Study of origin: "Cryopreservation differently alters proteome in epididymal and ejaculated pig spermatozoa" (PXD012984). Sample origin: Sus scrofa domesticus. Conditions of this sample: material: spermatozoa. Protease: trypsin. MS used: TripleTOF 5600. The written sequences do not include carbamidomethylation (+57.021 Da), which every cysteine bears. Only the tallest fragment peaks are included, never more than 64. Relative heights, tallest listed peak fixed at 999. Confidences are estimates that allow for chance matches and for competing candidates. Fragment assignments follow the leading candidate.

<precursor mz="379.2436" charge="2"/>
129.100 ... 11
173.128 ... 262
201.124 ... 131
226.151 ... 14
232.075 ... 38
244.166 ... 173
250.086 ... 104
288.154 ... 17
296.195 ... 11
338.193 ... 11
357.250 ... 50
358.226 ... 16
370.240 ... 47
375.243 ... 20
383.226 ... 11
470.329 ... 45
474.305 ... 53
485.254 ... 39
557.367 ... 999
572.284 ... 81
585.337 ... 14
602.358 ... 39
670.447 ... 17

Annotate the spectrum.
y2+ +PK (244.166), y3+ +L (357.250), y4+ +L (470.329), y5+ +S (557.367), y6+ +I (670.447), b2+ +SI (201.124), b3+ +S (288.154), b4-H2O+ (383.226), a2+ (173.128), precursor-H2O++ (370.240)

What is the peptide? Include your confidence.
SISLLPK [near certain]

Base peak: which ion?
m/z 557.367 = y5+; the last 5 residues (SLLPK), charge 1+.

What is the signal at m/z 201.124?
At m/z 201.124: b2+, corresponding to the first 2 residues (SI), charge 1+.

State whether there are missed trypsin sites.
No missed cleavages.